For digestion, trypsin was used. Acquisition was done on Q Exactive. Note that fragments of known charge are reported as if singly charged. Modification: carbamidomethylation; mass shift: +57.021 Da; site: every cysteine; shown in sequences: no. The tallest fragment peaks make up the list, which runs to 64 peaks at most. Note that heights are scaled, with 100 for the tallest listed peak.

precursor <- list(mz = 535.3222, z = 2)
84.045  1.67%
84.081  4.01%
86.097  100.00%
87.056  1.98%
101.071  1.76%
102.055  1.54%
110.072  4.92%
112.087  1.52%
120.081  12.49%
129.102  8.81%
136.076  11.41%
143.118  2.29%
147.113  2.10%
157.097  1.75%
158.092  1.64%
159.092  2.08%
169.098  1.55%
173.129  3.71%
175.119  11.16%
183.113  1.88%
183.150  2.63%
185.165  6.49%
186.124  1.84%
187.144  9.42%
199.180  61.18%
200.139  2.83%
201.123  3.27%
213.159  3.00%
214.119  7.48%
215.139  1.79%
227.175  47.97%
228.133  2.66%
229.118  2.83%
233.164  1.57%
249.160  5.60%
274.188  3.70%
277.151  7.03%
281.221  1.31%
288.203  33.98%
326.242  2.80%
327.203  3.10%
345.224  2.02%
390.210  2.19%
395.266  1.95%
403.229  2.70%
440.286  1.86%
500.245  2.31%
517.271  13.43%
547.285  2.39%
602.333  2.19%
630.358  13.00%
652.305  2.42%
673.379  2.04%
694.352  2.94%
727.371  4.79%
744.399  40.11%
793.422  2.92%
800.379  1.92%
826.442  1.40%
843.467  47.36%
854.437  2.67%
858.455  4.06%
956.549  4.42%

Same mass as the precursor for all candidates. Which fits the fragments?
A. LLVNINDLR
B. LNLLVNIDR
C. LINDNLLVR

Final answer: A, LLVNINDLR. Matched b and y ions per candidate: 11 for A, 5 for B and 5 for C.

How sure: firm, 99%
Marked peaks: [(175.119, "y(1)"), (288.203, "y(2)"), (403.229, "y(3)"), (517.271, "y(4)"), (630.358, "y(5)"), (744.399, "y(6)"), (843.467, "y(7)"), (956.549, "y(8)"), (227.175, "b(2)"), (326.242, "b(3)"), (440.286, "b(4)"), (158.092, "y(1)-NH3"), (500.245, "y(4)-NH3"), (727.371, "y(6)-NH3"), (826.442, "y(7)-NH3"), (199.180, "a(2)"), (185.165, "internal LV-CO"), (186.124, "internal VN-CO"), (200.139, "internal NI-CO"), (201.123, "internal DL-CO"), (213.159, "internal LV"), (214.119, "internal VN"), (228.133, "internal NI"), (229.118, "internal DL"), (327.203, "internal LVN"), (86.097, "immonium L/I"), (87.056, "immonium N"), (112.087, "immonium R-NH3")]